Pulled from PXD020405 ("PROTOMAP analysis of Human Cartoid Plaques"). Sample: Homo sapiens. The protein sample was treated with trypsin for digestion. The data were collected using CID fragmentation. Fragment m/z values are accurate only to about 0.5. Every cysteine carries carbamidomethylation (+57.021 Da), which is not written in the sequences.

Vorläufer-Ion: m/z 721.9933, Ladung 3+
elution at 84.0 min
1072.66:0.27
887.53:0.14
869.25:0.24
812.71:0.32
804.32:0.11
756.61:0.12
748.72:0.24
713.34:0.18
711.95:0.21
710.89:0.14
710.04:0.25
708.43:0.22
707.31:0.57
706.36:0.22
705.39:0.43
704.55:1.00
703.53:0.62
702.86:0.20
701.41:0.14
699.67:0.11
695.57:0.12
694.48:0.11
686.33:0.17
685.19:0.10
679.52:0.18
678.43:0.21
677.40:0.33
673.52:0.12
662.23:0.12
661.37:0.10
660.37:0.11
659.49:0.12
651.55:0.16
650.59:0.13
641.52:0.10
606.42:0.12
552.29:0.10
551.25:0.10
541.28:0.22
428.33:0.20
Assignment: (fo)-VDNALQSGNSQESVTEQDSK
Match confidence: 0.35
Measured neutral mass: 2162.958 Da
Annotated peaks:
704.55,y13^2
707.31,y6
812.71,y15^2
748.72,y14^2
869.25,y16^2
541.28,b5
708.43,y6 iso1
428.33,b4
606.42,y5